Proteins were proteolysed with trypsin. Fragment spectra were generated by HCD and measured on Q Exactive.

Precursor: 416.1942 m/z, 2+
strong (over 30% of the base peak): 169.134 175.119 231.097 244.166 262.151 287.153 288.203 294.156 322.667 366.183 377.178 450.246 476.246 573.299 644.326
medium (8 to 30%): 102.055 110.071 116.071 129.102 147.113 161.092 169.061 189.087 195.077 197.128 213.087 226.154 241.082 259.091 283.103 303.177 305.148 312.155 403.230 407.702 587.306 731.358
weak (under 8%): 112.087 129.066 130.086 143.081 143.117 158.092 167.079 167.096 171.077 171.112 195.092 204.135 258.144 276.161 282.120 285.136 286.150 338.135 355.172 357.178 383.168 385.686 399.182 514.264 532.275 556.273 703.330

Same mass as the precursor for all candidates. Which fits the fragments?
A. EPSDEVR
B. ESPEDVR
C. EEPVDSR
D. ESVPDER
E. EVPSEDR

Option C.

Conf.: 0.98
Identified fragments: [(175.119, "y1 +R"), (262.151, "y2 +S"), (377.178, "y3 +D"), (476.246, "y4 +V"), (573.299, "y5 +P"), (287.153, "y5^2"), (259.091, "b2 +EE"), (158.092, "y1-NH3"), (556.273, "y5-NH3"), (241.082, "b2-H2O"), (338.135, "b3-H2O"), (102.055, "a1"), (231.097, "a2"), (169.134, "int. PV-CO"), (197.128, "int. PV"), (312.155, "int. PVD"), (112.087, "imm. R-NH3")]